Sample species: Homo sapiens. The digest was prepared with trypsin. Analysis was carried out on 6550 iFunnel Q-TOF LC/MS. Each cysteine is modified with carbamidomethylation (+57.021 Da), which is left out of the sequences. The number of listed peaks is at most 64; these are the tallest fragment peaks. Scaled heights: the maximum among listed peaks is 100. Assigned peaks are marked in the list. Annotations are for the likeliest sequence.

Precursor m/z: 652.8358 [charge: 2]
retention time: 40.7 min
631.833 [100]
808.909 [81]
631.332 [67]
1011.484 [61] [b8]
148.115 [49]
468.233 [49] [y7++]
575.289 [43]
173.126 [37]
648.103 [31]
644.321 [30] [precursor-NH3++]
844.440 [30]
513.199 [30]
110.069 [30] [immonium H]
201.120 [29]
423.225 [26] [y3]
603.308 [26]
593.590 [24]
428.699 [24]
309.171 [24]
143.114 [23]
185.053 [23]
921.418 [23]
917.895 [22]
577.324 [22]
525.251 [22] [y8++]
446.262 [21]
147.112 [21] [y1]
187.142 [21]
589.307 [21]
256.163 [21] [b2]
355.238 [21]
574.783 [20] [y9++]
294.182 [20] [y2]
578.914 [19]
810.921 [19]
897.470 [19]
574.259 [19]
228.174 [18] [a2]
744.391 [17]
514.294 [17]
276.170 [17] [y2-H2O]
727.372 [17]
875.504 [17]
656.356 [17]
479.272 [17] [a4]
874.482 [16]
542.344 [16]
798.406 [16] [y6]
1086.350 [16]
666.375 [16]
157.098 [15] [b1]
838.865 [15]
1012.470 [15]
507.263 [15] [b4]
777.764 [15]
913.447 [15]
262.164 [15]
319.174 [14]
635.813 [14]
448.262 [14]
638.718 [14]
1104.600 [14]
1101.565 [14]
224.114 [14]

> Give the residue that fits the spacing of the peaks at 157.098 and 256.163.
The separation is 99.065, consistent with valine (V) at residue mass 99.068.

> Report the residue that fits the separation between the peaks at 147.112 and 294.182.
The match is phenylalanine (F): gap 147.070, residue mass 147.068.

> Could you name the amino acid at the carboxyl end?
K, lysine.

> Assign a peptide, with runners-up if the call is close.
[Carbamyl]-LVNHFVEEFK (85%); other (15%)

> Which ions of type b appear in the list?
b1, b2, b4 and b8.